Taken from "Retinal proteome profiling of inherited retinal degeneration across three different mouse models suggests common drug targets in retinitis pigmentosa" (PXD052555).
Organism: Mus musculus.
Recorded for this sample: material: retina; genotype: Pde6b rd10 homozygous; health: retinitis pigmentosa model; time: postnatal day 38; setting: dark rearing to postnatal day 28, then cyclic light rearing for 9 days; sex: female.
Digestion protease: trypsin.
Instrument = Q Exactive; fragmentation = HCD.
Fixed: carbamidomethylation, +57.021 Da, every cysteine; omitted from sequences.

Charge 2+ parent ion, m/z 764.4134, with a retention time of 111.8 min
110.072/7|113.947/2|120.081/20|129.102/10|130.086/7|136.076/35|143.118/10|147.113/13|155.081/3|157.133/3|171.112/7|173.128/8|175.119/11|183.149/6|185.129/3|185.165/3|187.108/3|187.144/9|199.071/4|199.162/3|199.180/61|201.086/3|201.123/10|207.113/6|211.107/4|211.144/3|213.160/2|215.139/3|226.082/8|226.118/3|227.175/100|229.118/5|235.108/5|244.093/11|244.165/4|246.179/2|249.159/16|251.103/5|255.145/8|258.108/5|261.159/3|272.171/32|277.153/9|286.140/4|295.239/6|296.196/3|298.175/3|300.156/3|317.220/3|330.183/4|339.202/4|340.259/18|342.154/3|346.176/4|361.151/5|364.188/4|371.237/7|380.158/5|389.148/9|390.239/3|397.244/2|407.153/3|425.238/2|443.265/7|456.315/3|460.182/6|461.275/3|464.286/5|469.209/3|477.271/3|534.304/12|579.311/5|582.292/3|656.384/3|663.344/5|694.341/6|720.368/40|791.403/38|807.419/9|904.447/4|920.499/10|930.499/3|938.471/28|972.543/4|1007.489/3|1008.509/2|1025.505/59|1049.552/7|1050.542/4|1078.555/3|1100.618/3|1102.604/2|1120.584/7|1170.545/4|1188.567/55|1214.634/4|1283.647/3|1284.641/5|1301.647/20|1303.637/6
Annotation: imm. F at 120.081 | imm. Y at 136.076 | y(1) at 175.119 | a(2) at 199.180 | SF-CO internal at 207.113 | b(2) at 227.175 | SF internal at 235.108 | IY-CO internal at 249.159 | YS internal at 251.103 | y(2)-NH3 at 255.145 | AGE internal at 258.108 | y(2) at 272.171 | IY internal at 277.153 | b(3) at 340.259 | IYS-H2O internal at 346.176 | IYS internal at 364.188 | y(3) at 371.237 | LIY internal at 390.239 | YSFA internal at 469.209 | LIYS internal at 477.271 | y(4) at 534.304 | y(5) at 663.344 | y(6) at 720.368 | y(7) at 791.403 | y(8) at 938.471 | y(9)-H2O at 1007.489 | y(9) at 1025.505 | y(10) at 1188.567 | y(11)-H2O at 1283.647 | y(11)-H2O isotope at 1284.641 | y(11) at 1301.647
What it could be: {"LLIYSFAGEYVPR": "99%"}
Modified residues: none
Calculated monoisotopic mass: 1526.8133 Da
Intensity explained: 65%
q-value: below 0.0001
Protein match: Tyrosine-protein phosphatase non-receptor type substrate 1 (Sirpa, P97797)
Observed mass: 1526.812 Da
Another precursor seems to contribute: ENYAELLDDGFLK/2 at m/z 763.87, with y(1) at 147.113 | b(2) at 244.093 | b(3) at 407.153 | y(4) at 464.286 | y(5) at 579.311 | y(6) at 694.341 | y(7) at 807.419 | y(9) at 1049.552 | y(10) at 1120.584